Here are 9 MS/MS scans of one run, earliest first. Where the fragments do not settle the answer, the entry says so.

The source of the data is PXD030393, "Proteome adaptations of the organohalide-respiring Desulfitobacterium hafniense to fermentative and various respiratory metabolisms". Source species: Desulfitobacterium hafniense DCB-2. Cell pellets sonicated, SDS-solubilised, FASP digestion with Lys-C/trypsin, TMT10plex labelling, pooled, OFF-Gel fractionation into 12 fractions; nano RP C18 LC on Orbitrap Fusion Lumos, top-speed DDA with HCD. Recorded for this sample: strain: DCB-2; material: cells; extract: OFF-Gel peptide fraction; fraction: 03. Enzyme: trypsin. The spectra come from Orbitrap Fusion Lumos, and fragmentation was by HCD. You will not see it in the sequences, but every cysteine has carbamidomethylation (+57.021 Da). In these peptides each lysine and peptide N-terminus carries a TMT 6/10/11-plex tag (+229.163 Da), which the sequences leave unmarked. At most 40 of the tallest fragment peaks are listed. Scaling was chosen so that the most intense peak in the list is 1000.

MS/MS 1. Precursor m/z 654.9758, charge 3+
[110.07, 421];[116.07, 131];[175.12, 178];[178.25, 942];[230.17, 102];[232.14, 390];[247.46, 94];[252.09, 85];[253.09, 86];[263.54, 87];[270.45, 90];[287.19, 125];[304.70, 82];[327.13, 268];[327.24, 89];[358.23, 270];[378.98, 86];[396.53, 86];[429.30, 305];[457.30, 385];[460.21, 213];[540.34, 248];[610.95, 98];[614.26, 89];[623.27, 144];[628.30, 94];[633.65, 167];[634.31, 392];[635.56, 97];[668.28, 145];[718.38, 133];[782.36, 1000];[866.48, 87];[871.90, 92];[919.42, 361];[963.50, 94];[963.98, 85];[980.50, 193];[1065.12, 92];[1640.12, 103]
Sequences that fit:
1. GAVM(ox)NPNDHPH(ox)GGGEGR (50%)
2. GAVM(ox)NPNDHP(ox)HGGGEGR (20%)
Same sequence; the site is what is uncertain.
Observed mass: 1961.906 Da
What each peak is for the first candidate: y8 at 782.36 | imm(H) at 110.07 | y2 at 232.14 | b3 at 457.30 | y9 at 919.42 | a3 at 429.30 | b2 at 358.23 | internal PND at 327.13 | b4-CH4SO at 540.34 | y9^2 at 460.21 | b8-CH4SO at 980.50 | y1 at 175.12 | p-CH4SO^3 at 633.65 | y7-NH3 at 668.28 | y12^2 at 623.27 | b5 at 718.38 | b1 at 287.19 | intact tag at 230.17 | y12-H2O^2 at 614.26 | internal DH at 253.09

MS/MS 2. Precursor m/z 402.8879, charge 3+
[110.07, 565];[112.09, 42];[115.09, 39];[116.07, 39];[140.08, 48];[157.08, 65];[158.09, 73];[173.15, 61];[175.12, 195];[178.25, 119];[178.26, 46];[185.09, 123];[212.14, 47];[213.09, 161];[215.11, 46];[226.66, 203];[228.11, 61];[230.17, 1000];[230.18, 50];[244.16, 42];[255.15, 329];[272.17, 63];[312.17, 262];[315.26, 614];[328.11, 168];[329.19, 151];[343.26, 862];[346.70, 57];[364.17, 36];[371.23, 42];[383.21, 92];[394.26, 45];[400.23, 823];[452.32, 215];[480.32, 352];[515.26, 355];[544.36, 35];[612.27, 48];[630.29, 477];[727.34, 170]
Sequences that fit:
1. IHPDDAGPR (99%)
Elemental formula: C49[13C]4H84N15[15N]O16 | Backbone bonds with an ion: 8 of 8 | Observed mass: 1205.642 Da
What each peak is: intact tag at 230.17 | b1 at 343.26 | y4 at 400.23 | a1 at 315.26 | imm(H) at 110.07 | y6 at 630.29 | y5 at 515.26 | b2 at 480.32 | y2-NH3 at 255.15 | y3-NH3 at 312.17 | a2 at 452.32 | y1 at 175.12 | y7 at 727.34 | internal PDD at 328.11 | internal PD at 213.09 | y3 at 329.19 | internal PD-CO at 185.09 | y4-NH3 at 383.21 | y1-NH3 at 158.09 | y2 at 272.17 | b4^2 at 346.70 | y6-H2O at 612.27 | imm(R-NH3) at 112.09 | y7^2 at 364.17

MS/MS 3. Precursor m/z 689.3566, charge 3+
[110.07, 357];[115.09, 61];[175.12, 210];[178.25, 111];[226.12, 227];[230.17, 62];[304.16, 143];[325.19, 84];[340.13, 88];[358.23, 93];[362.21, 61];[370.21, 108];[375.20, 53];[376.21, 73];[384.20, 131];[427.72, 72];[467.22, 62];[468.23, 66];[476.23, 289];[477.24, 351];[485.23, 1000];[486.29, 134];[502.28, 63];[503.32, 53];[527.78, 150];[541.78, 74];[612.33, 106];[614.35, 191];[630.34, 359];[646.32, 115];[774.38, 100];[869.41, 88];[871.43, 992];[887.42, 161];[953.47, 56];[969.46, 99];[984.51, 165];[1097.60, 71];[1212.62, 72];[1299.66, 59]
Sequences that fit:
1. QQQH(ox)SDILPQVNEER (65%)
Observed mass: 2065.048 Da
What each peak is: b6^2 at 485.23 | y7 at 871.43 | imm(H) at 110.07 | b6-H2O^2 at 476.23 | internal PQ at 226.12 | y1 at 175.12 | b3 at 614.35 | y8 at 984.51 | y2 at 304.16 | b2 at 486.29 | b4^2 at 384.20 | y5 at 646.32 | y6 at 774.38 | b6 at 969.46 | b1 at 358.23 | internal PQV at 325.19 | b7^2 at 541.78 | y10 at 1212.62 | b5^2 at 427.72 | y9 at 1097.60 | intact tag at 230.17 | y11 at 1299.66 | b4-H2O^2 at 375.20

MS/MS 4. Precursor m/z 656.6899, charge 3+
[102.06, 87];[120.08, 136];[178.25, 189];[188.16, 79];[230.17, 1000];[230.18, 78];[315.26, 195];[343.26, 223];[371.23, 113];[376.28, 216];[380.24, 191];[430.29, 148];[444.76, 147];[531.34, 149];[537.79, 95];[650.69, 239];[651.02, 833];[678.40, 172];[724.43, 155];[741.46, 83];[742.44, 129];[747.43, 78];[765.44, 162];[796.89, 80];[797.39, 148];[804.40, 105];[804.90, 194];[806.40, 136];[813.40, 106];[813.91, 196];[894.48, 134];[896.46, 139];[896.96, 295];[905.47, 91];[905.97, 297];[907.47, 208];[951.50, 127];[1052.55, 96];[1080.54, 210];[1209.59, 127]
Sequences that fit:
1. ISTFSEGEEP(ox)NRK (70%)
Observed mass: 1967.048 Da
What each peak is: intact tag at 230.17 | p-NH3^3 at 651.02 | p-H2O^3 at 650.69 | b1 at 343.26 | y1 at 376.28 | b8 at 1080.54 | y12^2 isotope at 813.91 | a1 at 315.26 | y12-H2O^2 isotope at 804.90 | y4^2 at 380.24 | b4 at 678.40 | b5 at 765.44 | b3 at 531.34 | b12^2 isotope at 797.39 | b2 at 430.29 | y5^2 at 444.76 | imm(F) at 120.08 | b6 at 894.48 | y4-NH3 at 742.44 | b7 at 951.50 | b9 at 1209.59 | y12^2 at 813.40 | y12-H2O^2 at 804.40 | a8 at 1052.55 | y7^2 at 537.79 | imm(E) at 102.06 | y4-H2O at 741.46 | b12^2 at 796.89 | b5-H2O at 747.43

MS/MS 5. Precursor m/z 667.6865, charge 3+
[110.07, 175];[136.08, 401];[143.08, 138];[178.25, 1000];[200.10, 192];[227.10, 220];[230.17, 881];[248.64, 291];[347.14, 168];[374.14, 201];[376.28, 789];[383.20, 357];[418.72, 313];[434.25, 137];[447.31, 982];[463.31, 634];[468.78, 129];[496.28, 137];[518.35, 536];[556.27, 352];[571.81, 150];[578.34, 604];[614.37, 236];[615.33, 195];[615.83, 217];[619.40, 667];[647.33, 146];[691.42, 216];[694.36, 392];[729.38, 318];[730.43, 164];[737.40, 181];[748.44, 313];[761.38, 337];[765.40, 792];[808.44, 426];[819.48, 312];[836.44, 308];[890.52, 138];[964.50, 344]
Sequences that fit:
1. STP(ox)YAAQM(ox)AAETAAK (35%)
Observed mass: 2000.038 Da
What each peak is: y2 at 447.31 | intact tag at 230.17 | b5 at 765.40 | y1 at 376.28 | y4 at 619.40 | y3 at 518.35 | a6 at 808.44 | imm(Y) at 136.08 | b4 at 694.36 | b7 at 964.50 | y5 at 748.44 | y6 at 819.48 | b6 at 836.44 | internal AQ at 200.10 | a5 at 737.40 | internal AQM(ox) at 347.14 | y5-H2O at 730.43 | internal AA at 143.08 | y7 at 890.52

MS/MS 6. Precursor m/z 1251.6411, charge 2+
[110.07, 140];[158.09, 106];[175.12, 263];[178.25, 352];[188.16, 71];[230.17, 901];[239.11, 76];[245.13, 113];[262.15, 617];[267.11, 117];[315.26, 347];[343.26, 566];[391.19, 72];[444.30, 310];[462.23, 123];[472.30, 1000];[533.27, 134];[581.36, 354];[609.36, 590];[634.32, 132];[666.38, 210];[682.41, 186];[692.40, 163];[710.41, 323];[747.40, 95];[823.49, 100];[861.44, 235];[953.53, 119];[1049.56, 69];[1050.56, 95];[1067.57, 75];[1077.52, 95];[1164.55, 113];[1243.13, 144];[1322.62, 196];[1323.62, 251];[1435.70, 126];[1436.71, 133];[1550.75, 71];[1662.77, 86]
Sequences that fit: no confident match
Observed mass: 2501.268 Da

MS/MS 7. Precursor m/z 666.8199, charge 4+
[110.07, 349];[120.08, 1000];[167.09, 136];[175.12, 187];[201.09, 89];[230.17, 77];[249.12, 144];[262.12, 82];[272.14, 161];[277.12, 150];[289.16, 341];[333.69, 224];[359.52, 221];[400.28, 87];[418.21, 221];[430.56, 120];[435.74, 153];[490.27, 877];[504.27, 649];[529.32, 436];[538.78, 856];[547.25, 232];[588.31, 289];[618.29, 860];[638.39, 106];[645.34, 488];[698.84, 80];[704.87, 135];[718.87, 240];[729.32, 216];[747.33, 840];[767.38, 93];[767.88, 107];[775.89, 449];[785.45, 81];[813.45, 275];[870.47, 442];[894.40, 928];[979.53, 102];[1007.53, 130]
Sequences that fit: no confident match
Observed mass: 2663.250 Da

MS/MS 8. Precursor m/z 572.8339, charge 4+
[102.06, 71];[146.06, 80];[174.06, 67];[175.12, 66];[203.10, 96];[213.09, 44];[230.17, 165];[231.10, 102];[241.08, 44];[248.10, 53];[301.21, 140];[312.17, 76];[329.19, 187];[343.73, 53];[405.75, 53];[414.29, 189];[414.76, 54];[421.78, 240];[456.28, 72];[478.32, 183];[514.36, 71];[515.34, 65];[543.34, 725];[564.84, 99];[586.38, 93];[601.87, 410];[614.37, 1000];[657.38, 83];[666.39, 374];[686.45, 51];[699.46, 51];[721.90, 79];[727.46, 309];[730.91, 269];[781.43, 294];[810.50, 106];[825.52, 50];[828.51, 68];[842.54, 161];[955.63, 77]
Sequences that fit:
1. AIEALTEEGW(kyn)LGVKPGR (90%)
Elemental formula: C97[13C]8H172N24[15N]2O30 | Backbone bonds with an ion: 13 of 16 | Observed mass: 2287.306 Da
What each peak is: b4 at 614.37 | b3 at 543.34 | y9^2 at 601.87 | y10^2 at 666.39 | b5 at 727.46 | y12^2 at 781.43 | y11^2 at 730.91 | y6^2 at 421.78 | b2 at 414.29 | y3 at 329.19 | y7^2 at 478.32 | intact tag at 230.17 | y6 at 842.54 | b1 at 301.21 | b6-H2O at 810.50 | internal TE at 231.10 | y8-NH3^2 at 564.84 | internal TE-CO at 203.10 | a4 at 586.38 | y10-H2O^2 at 657.38 | y11-H2O^2 at 721.90 | y7 at 955.63 | y3-NH3 at 312.17 | internal GVK at 514.36 | imm(E) at 102.06 | b6 at 828.51 | y1 at 175.12 | a3 at 515.34 | internal GW(kyn) at 248.10 | y4^2 at 343.73 | a5 at 699.46 | y4 at 686.45 | y6-NH3 at 825.52 | internal TE-H2O at 213.09

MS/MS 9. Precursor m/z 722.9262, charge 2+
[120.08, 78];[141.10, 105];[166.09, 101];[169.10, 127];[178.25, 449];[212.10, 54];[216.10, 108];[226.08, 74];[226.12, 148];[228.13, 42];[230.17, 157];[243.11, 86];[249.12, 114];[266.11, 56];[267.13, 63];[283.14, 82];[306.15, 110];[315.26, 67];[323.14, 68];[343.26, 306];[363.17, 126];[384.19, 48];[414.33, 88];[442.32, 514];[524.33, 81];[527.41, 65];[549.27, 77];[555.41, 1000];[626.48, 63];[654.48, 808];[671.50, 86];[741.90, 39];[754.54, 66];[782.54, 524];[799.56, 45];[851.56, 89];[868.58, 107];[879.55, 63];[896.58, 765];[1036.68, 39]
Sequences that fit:
1. LVLVQNPAGGTF (99%)
Elemental formula: C64[13C]4H110N15[15N]O18 | Backbone bonds with an ion: 8 of 11 | Observed mass: 1443.838 Da
What each peak is: b3 at 555.41 | b4 at 654.48 | b6 at 896.58 | b5 at 782.54 | b2 at 442.32 | b1 at 343.26 | intact tag at 230.17 | internal PAG at 226.12 | internal PA at 169.10 | y4-H2O at 363.17 | y2-H2O at 249.12 | y3-H2O at 306.15 | internal GGT at 216.10 | a6 at 868.58 | internal PA-CO at 141.10 | y1 at 166.09 | a2 at 414.33 | internal QN at 243.11 | internal NPA at 283.14 | imm(F) at 120.08 | y6 at 549.27 | a1 at 315.26 | a5 at 754.54 | a3 at 527.41 | b6-NH3 at 879.55 | y2 at 267.13 | a4 at 626.48 | internal NP at 212.10 | internal PAGGT at 384.19 | internal VQ at 228.13